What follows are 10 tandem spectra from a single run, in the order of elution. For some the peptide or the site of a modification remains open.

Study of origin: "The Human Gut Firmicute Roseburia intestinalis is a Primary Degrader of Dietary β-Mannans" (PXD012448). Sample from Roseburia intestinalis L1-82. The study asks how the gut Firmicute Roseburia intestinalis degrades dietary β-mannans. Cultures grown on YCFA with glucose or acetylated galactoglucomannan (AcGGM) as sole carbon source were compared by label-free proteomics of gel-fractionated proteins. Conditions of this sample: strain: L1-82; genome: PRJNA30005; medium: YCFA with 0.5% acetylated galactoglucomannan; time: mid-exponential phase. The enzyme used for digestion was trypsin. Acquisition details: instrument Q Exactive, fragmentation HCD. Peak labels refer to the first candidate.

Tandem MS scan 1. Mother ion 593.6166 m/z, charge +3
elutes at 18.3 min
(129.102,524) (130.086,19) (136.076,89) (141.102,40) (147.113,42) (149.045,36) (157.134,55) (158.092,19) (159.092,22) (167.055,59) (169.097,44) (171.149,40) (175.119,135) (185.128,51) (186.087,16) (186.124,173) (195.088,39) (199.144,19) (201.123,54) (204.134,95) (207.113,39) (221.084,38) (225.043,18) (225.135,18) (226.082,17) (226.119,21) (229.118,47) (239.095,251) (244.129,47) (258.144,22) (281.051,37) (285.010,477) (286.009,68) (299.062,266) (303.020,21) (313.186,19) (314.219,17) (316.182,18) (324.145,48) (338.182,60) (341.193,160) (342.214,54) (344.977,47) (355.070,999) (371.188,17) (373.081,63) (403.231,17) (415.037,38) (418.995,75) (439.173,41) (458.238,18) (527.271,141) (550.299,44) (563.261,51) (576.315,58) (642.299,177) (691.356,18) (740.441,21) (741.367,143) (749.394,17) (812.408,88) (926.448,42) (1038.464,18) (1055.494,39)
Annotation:
147.113: y_1 +K
204.134: y_2 +G
341.193: y_3 +H
527.271: y_4 +W
642.299: y_5 +D
741.367: y_6 +V
371.188: y_6^2
812.408: y_7 +A
926.448: y_8 +N
1055.494: y_9 +E
186.124: b_2 +GK
342.214: b_4 +GV
576.315: b_6 +SF
129.102: y_1-H2O
130.086: y_1-NH3
1038.464: y_9-NH3
169.097: b_2-NH3
225.135: b_3-H2O
226.119: b_3-NH3
314.219: a_4
244.129: int(GVS)
439.173: int(DWH)
159.092: imm. W
ID: GKGVSFM(+15.99)ENAVDWHGK with an M+1 precursor
Estimated probability: 99%
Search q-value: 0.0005 | From protein: Transketolase 1 (tktA, C7GFA3) | Position in protein: 239-254

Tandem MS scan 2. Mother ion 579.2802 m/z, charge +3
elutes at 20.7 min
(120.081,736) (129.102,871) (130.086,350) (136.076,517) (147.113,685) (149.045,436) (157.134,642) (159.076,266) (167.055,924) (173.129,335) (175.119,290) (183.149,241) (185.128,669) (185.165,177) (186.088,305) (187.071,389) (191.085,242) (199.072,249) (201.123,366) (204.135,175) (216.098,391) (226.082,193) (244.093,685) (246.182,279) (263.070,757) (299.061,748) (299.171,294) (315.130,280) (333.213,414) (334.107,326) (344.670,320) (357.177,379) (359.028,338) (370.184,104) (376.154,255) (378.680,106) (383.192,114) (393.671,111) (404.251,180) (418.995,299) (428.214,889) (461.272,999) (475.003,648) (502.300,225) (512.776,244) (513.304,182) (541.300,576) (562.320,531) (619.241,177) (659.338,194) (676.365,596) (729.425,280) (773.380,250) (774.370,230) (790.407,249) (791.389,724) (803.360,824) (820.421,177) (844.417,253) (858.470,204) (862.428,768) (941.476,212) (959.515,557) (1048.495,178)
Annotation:
147.113: y_1 +K
246.182: y_2 +V
333.213: y_3 +S
404.251: y_4 +A
461.272: y_5 +G
562.320: y_6 +T
676.365: y_7 +N
791.389: y_8 +N(+0.98)
862.428: y_9 +A
1048.495: y_11 +DA
185.128: b_2 +LA
299.171: b_3 +N
428.214: b_4 +E
541.300: b_5 +I
803.360: b_7 +M(+15.99)D
129.102: y_1-H2O
130.086: y_1-NH3
659.338: y_7-NH3
773.380: y_8-H2O
774.370: y_8-NH3
844.417: y_9-H2O
157.134: a_2
513.304: a_5
159.076: int(TG)
186.088: int(AN)
187.071: int(DA)
216.098: int(NT)
226.082: int(NE-H2O)
244.093: int(NE)
263.070: int(M(+15.99)D)
315.130: int(ANE)
334.107: int(M(+15.99)DA)
357.177: int(NEI)
376.154: int(IM(+15.99)D)
ID: LANEIM(+15.99)DAAN(+0.98)NTGASVK
Estimated probability: 95%
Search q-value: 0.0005 | From protein: Small ribosomal subunit protein uS7 (rpsG, C7GG89) | Position in protein: 127-143

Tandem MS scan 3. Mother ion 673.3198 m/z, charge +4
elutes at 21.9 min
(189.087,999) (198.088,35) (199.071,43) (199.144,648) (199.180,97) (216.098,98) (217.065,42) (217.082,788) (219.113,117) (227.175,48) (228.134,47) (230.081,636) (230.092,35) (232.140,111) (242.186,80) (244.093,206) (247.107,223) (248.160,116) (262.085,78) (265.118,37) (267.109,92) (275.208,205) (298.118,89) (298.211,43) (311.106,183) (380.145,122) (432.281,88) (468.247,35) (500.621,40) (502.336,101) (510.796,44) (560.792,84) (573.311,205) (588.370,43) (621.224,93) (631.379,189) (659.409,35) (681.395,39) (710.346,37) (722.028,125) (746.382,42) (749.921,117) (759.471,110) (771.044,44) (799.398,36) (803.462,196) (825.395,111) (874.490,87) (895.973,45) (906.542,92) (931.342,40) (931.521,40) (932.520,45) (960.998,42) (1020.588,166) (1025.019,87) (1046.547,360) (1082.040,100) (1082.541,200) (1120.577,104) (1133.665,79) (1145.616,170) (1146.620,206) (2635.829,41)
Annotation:
275.208: y_2 +KK
502.336: y_4 +NI
631.379: y_5 +E
759.471: y_6 +K
906.542: y_7 +F
1020.588: y_8 +N
510.796: y_8^2
1133.665: y_9 +I
681.395: y_11^2 +EV
749.921: y_12^2 +H
895.973: y_14^2 +YE
1025.019: y_16^2 +EE
1082.040: y_17^2 +N
217.082: b_2 +SE
380.145: b_3 +Y
199.071: b_2-H2O
189.087: a_2
1082.541: y_17^2+i
ID: SEYM(+15.99)NEEYEHEVINFKENIKK with an M+1 precursor
Estimated probability: 98%
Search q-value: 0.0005

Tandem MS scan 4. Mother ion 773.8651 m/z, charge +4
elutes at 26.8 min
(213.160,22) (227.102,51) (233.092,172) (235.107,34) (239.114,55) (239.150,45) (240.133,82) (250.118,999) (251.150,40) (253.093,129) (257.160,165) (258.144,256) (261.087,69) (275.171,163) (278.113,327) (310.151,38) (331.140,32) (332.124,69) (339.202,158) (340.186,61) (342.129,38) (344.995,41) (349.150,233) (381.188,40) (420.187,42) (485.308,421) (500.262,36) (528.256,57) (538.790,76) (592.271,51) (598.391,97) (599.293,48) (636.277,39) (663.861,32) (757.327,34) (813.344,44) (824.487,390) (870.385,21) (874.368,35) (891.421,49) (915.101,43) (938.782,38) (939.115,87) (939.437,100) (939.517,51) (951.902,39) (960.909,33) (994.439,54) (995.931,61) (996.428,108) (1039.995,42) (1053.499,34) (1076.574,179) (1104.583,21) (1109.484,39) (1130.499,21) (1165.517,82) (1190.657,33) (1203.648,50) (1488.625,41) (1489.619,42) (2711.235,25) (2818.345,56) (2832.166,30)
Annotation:
275.171: y_2 +QK
485.308: y_4 +PI
598.391: y_5 +L
824.487: y_7 +PE
939.517: y_8 +D
1076.574: y_9 +H
538.790: y_9^2
663.861: y_11^2 +HI
1039.995: y_17^2
891.421: y_22^3
915.101: y_23^3 +A
938.782: y_24^3 +A
278.113: b_2 +NY
349.150: b_3 +A
420.187: b_4 +A
636.277: b_11^2
951.902: b_16^2
257.160: y_2-H2O
258.144: y_2-NH3
261.087: b_2-NH3
331.140: b_3-H2O
332.124: b_3-NH3
996.428: b_9-NH3
1488.625: b_13-NH3
874.368: b_15-H2O^2
250.118: a_2
227.102: int(PE)
235.107: int(YA)
239.114: int(TH)
251.150: int(HI)
253.093: int(HD)
310.151: int(ATH)
339.202: int(PIQ)
340.186: int(PEL)
342.129: int(DPE)
381.188: int(AATH)
939.115: y_24^3+i
1489.619: b_13-NH3+i
ID: NYAATHFAHEEAYMEHIHDPELPIQK with an M+1 precursor
Estimated probability: 99%
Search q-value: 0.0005

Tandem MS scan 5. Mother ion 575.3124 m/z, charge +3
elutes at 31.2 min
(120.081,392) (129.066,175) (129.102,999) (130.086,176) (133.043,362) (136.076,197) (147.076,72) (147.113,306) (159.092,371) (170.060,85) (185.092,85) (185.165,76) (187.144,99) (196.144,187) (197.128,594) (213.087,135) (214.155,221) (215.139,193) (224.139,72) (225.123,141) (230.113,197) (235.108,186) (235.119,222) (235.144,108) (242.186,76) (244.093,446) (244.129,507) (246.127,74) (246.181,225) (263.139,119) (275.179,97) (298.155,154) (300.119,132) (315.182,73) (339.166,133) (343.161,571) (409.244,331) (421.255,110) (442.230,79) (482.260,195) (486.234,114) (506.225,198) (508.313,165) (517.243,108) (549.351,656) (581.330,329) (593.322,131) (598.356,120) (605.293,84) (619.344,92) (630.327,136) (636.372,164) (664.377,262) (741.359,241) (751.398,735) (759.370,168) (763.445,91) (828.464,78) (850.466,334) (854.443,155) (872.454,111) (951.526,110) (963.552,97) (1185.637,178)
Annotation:
147.113: y_1 +K
246.181: y_2 +V
409.244: y_3 +Y
508.313: y_4 +V
636.372: y_5 +Q
751.398: y_6 +D
850.466: y_7 +V
963.552: y_8 +L
759.370: b_6
872.454: b_7 +L
129.102: y_1-H2O
130.086: y_1-NH3
619.344: y_5-NH3
225.123: b_2-H2O
482.260: b_4-H2O
581.330: b_5-H2O
741.359: b_6-H2O
854.443: b_7-H2O
215.139: a_2
343.161: int(VDQ)
442.230: int(VDQV)
506.225: int(DQVY)
517.243: int(KEVC(+57.02))
133.043: imm. C(cam)
136.076: imm. Y
ID: ELKEVC(+57.02)LVDQVYVK with an M+2 precursor
Estimated probability: 99%
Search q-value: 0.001 | From protein: Elongation factor Ts (tsf, C7GBS4) | Position in protein: 244-257

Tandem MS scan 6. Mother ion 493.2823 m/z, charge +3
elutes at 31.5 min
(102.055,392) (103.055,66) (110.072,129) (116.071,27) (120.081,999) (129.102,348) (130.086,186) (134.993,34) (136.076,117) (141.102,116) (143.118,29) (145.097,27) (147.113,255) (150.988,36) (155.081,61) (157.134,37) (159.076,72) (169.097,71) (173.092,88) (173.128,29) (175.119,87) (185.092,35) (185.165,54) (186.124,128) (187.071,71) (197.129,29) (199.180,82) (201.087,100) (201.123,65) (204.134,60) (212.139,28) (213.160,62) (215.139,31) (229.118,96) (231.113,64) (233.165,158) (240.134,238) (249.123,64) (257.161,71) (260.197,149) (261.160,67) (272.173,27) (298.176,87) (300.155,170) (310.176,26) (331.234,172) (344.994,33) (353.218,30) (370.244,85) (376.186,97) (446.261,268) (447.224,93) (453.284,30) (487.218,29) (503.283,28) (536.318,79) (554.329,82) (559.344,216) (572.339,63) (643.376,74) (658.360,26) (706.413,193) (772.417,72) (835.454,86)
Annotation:
147.113: y_1 +K
260.197: y_2 +I
331.234: y_3 +A
446.261: y_4 +D
559.344: y_5 +I
706.413: y_6 +F
835.454: y_7 +E
257.161: b_2 +(+57.02)-AK
370.244: b_3 +L
572.339: b_5 +TT
643.376: b_6 +A
772.417: b_7 +E
129.102: y_1-H2O
130.086: y_1-NH3
240.134: b_2-NH3
120.081: b_2-H2O^2
353.218: b_3-NH3
453.284: b_4-H2O
554.329: b_5-H2O
145.097: int(TA-CO)
155.081: int(TA-H2O)
159.076: int(DA-CO)
173.092: int(TA)
187.071: int(DA)
197.129: int(LT-H2O)
201.087: int(AE)
201.123: int(ID-CO)
215.139: int(LT)
229.118: int(ID)
233.165: int(FI-CO)
261.160: int(FI)
300.155: int(IDA)
376.186: int(FID)
447.224: int(FIDA)
102.055: imm. E
ID: (+57.02)-AKLTTAEFIDAIK
Estimated probability: 40%
Competing matches: AK(+57.02)LTTAEFIDAIK, probability 30%

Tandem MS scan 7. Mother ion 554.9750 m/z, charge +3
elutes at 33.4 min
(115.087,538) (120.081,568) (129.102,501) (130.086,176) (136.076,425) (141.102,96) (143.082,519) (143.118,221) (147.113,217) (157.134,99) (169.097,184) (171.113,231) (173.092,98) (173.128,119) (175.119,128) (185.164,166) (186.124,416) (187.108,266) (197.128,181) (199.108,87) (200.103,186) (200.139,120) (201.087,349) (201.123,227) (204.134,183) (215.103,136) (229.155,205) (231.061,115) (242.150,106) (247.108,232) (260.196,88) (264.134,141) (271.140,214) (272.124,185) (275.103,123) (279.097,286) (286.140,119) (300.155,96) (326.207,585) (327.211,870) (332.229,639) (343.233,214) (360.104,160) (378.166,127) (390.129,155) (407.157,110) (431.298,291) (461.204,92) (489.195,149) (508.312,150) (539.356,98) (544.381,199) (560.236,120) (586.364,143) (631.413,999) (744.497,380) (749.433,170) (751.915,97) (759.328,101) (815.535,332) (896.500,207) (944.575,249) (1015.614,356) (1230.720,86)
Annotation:
147.113: y_1 +K
332.229: y_2 +K(+57.02)
431.298: y_3 +V
544.381: y_4 +L
631.413: y_5 +S
744.497: y_6 +I
815.535: y_7 +A
944.575: y_8 +E
1015.614: y_9 +A
508.312: y_9^2
143.082: b_2 +AA
271.140: b_3 +Q
129.102: y_1-H2O
130.086: y_1-NH3
751.915: y_13-H2O^2
115.087: a_2
272.124: int(AEA)
286.140: int(DVA)
300.155: int(VAE)
378.166: int(YDV)
407.157: int(QYD)
136.076: imm. Y
ID: AAQYDVAEAISLVK(+57.02)K
Estimated probability: 70%
Competing matches: AAQYDVAEAISLVKK(+57.02), probability 5%

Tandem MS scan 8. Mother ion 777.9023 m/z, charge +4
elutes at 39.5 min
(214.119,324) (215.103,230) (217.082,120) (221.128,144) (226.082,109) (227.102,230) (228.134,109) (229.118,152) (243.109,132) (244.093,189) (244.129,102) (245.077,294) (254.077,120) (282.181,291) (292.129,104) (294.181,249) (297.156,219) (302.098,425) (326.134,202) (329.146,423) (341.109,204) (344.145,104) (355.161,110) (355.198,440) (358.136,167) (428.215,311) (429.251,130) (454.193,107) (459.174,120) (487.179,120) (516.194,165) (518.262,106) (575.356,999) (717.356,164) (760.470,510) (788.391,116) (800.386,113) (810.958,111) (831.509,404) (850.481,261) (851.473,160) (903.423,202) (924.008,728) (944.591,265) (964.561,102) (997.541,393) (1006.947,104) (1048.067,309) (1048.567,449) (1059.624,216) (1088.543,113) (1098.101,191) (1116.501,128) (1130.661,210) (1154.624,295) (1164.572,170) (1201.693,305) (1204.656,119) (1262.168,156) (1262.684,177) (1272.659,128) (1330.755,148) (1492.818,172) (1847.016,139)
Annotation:
294.181: y_2 +FK
575.356: y_5 +PAL
760.470: y_7 +GK
831.509: y_8 +A
944.591: y_9 +L
1059.624: y_10 +D
1130.661: y_11 +A
1201.693: y_12 +A
1492.818: y_14 +YQ
810.958: y_15^2 +K
1847.016: y_17 +PE
924.008: y_17^2
997.541: y_18^2 +F
1048.067: y_19^2 +T
1154.624: y_21^2 +NV
243.109: b_3 +NAG
358.136: b_4 +D
487.179: b_5 +E
226.082: b_3-NH3
341.109: b_4-NH3
214.119: int(VN)
215.103: int(VD)
217.082: int(DE-CO)
227.102: int(PE)
229.118: int(EV)
244.093: int(AGD)
245.077: int(DE)
282.181: int(PAL)
292.129: int(YQ)
302.098: int(GDE)
326.134: int(DEV-H2O)
329.146: int(DVN)
344.145: int(DEV)
355.198: int(PEK)
428.215: int(VDVN)
429.251: int(PALF)
459.174: int(DEVD)
518.262: int(PEKY)
717.356: int(PEKYQA)
1048.567: y_19^2+i
ID: NAGDEVDVNVTFPEKYQAADLAGKPALFK with an M+1 precursor
Estimated probability: 95%
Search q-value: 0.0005 | From protein: Trigger factor (tig, C7GE02) | Position in protein: 208-236

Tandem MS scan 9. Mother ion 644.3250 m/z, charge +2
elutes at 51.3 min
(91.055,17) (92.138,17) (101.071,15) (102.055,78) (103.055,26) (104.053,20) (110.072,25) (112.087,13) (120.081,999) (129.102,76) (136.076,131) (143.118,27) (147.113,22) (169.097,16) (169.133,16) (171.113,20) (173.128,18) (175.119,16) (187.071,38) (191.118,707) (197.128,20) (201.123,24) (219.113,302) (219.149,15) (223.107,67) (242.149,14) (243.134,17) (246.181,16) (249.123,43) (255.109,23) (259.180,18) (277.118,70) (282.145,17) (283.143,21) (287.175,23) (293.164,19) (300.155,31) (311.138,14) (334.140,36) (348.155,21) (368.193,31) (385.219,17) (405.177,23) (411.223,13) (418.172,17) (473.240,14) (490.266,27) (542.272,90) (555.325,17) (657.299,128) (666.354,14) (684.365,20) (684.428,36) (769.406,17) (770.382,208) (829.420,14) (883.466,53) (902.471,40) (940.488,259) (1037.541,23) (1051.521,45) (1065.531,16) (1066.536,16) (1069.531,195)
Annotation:
223.107: y_2 +FG
542.272: y_4 +RY
657.299: y_5 +N(+0.98)
770.382: y_6 +L
883.466: y_7 +L
940.488: y_8 +G
1069.531: y_9 +E
219.113: b_2 +AF
348.155: b_3 +E
405.177: b_4 +G
902.471: b_8
1065.531: b_9 +Y
1051.521: y_9-H2O
191.118: a_2
1037.541: a_9
143.118: int(GL-CO)
171.113: int(GL)
187.071: int(EG)
249.123: int(FE-CO)
277.118: int(FE)
282.145: int(EGL-H2O)
283.143: int(YF-CO)
300.155: int(EGL)
311.138: int(YF)
334.140: int(FEG)
385.219: int(LN(+0.98)R)
102.055: imm. E
112.087: imm. R-NH3
120.081: imm. F
136.076: imm. Y
1066.536: b_9+i
ID: AFEGLLN(+0.98)RYFG
Estimated probability: 99%
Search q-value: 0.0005 | From protein: Reverse rubrerythrin-1 (rbr3A, C7GAM0) | Position in protein: 170-180

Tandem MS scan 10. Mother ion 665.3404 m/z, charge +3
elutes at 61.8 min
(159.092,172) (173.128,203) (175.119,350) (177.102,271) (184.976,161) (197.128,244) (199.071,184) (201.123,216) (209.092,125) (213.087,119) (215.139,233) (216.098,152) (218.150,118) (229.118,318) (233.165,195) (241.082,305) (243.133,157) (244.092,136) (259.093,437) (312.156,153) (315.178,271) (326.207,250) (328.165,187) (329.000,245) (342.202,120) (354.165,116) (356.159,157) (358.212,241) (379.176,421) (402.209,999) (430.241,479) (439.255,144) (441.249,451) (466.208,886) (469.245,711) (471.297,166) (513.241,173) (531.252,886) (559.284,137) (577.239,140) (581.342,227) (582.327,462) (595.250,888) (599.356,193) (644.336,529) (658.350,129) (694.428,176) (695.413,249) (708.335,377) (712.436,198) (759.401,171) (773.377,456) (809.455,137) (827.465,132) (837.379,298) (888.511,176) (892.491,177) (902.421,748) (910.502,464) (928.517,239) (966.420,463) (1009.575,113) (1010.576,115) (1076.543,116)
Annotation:
175.119: y_1 +R
379.176: y_3 +GM(+15.99)
466.208: y_4 +S
595.250: y_5 +E
708.335: y_6 +L
837.379: y_7 +E
966.420: y_8 +E
599.356: b_5
712.436: b_6 +I
827.465: b_7 +D
928.517: b_8 +T
315.178: y_3-CH4SO
402.209: y_4-CH4SO
531.252: y_5-CH4SO
577.239: y_5-H2O
644.336: y_6-CH4SO
773.377: y_7-CH4SO
902.421: y_8-CH4SO
209.092: b_2-NH3
356.159: b_3-NH3
469.245: b_4-NH3
581.342: b_5-H2O
582.327: b_5-NH3
694.428: b_6-H2O
695.413: b_6-NH3
809.455: b_7-H2O
910.502: b_8-H2O
1009.575: b_9-H2O
173.128: int(TV-CO)
201.123: int(TV)
215.139: int(EL-CO)
229.118: int(ID)
241.082: int(EE-H2O)
243.133: int(EL)
259.093: int(EE)
342.202: int(LID)
358.212: int(PFL)
471.297: int(PFLL)
1010.576: b_9-H2O+i
ID: QPFLLIDTVEELESGM(+15.99)R with an M+1 precursor
Estimated probability: 99%
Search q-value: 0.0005 | From protein: 3-hydroxyacyl-[acyl-carrier-protein] dehydratase (fabZ, C7G5K8) | Position in protein: 38-54